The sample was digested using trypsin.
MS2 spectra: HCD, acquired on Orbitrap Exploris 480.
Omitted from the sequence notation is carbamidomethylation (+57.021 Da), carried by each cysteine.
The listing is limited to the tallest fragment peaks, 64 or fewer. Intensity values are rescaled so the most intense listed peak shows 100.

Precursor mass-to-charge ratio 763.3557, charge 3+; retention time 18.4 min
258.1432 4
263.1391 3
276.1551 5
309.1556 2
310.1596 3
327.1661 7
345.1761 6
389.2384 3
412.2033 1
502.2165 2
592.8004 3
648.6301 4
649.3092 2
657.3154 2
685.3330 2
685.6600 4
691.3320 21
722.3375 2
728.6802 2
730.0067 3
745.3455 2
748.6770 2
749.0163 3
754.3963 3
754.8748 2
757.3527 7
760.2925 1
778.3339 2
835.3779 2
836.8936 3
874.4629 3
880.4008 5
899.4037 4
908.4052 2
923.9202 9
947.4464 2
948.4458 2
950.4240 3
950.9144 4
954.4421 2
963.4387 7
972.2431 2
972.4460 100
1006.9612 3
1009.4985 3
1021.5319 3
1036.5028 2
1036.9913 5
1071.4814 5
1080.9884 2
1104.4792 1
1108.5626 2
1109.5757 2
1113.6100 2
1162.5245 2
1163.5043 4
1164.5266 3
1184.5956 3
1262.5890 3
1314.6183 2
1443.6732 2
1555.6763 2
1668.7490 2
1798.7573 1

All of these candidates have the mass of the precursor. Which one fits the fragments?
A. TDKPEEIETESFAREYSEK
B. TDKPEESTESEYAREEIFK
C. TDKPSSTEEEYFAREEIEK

C
Matched b and y ions by option: 8 for A, 8 for B and 17 for C.

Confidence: 99%
Peak identities: 258.1432 = y2-H2O, 276.1551 = y2, 327.1661 = b3-H2O, 345.1761 = b3, 389.2384 = y3, 502.2165 = int PSSTE, 592.8004 = y9^2, 648.6301 = y16^3, 657.3154 = y10^2, 691.3320 = y17^3, 757.3527 = prec-H2O^3, 836.8936 = y13^2, 874.4629 = y7, 880.4008 = y14^2, 923.9202 = y15^2, 950.4240 = b16^2, 963.4387 = y16-H2O^2, 972.4460 = y16^2, 1006.9612 = b17^2, 1021.5319 = y8, 1036.5028 = y17^2, 1071.4814 = b18^2, 1104.4792 = b10, 1184.5956 = y9